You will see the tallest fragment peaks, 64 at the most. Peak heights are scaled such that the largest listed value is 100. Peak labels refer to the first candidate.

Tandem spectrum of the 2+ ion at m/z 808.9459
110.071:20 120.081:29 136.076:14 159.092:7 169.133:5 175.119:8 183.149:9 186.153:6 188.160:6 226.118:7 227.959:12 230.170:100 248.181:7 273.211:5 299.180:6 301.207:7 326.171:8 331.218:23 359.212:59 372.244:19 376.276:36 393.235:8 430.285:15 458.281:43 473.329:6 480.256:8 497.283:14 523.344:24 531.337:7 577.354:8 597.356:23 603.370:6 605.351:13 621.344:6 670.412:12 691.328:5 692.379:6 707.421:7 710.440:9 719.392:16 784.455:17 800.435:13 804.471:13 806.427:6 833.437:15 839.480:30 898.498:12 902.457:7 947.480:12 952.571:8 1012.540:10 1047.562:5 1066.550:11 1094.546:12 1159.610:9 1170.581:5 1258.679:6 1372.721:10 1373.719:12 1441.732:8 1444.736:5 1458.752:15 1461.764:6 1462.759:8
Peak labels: 376.28 [y1], 523.34 [y2], 670.41 [y3], 784.46 [y4], 898.50 [y5], 1012.54 [y6], 1159.61 [y7], 1258.68 [y8], 359.21 [b1], 458.28 [b2], 605.35 [b3], 719.39 [b4], 833.44 [b5], 947.48 [b6], 1094.55 [b7], 331.22 [a1], 430.29 [a2], 577.35 [a3], 1066.55 [a7], 800.44 [prec-NH3++], 120.08 [immonium F], 230.17 [intact tag]
Suggested sequence: [+229.1629]-EVFNNNFFK[+229.1629] - 99%
PTMs: a TMT 6/10/11-plex tag on the N-terminus and a TMT 6/10/11-plex tag on K9
Chemical formula: C71[13C]8H115N15[15N]2O19
Theoretical neutral mass: 1615.8764 Da
Explained intensity: 56%
Observed mass: 1615.877 Da
Order not shown by the fragments: none

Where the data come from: Derived from Drosophila melanogaster. Sample details: material: embryos; time: 18-24 h after egg laying; extract: anti-HA immunoprecipitation; mixed conditions: BRWD3-HA IP and Oregon-R control IP, 3 replicates each. Enzymatic digestion was performed using trypsin. Mass spectrometer Orbitrap Fusion, fragmentation HCD.